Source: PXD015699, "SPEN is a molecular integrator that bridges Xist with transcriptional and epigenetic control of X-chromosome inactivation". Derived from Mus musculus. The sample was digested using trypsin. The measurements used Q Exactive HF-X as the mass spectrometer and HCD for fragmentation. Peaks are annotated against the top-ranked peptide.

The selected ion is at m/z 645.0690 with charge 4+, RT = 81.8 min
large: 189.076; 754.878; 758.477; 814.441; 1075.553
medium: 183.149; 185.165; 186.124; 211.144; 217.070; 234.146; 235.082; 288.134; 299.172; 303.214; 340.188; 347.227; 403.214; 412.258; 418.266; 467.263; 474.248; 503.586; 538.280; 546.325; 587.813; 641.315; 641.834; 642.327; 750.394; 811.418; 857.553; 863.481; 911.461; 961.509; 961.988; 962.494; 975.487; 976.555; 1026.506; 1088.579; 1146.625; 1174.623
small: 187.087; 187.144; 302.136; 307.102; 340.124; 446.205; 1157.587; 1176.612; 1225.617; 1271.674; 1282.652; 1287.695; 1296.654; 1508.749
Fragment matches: 288.134 is a2+, 302.136 is internal ETA, 303.214 is y2+, 340.188 is internal PLE, 503.586 is y12+++, 641.315 is internal PLETAE, 641.834 is y10++, 754.878 is y12++, 811.418 is y13++, 911.461 is y15++, 961.988 is y16++, 975.487 is y7+, 1026.506 is y17++, 1088.579 is y8+, 1282.652 is y10+, 1508.749 is y12+
Best candidate: EWPLETAELPEGHLEDWLEKR (99%)
Modifications: none; Chemical formula: C117H173N29O37; Theoretical neutral mass: 2576.2547 Da; Precursor error: -3.0 ppm; Matched intensity: 25%; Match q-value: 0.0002; Protein's organism: Mus musculus; Measured neutral mass: 2576.247 Da
Looks chimeric with: LNRLTTDFNVIVQALSK (3+), giving 234.146 is y2+, 347.227 is y3+, 418.266 is y4+, 546.325 is y5+, 758.477 is y7+, 814.441 is b7+, 961.509 is b8+, 1075.553 is b9+, 1174.623 is b10+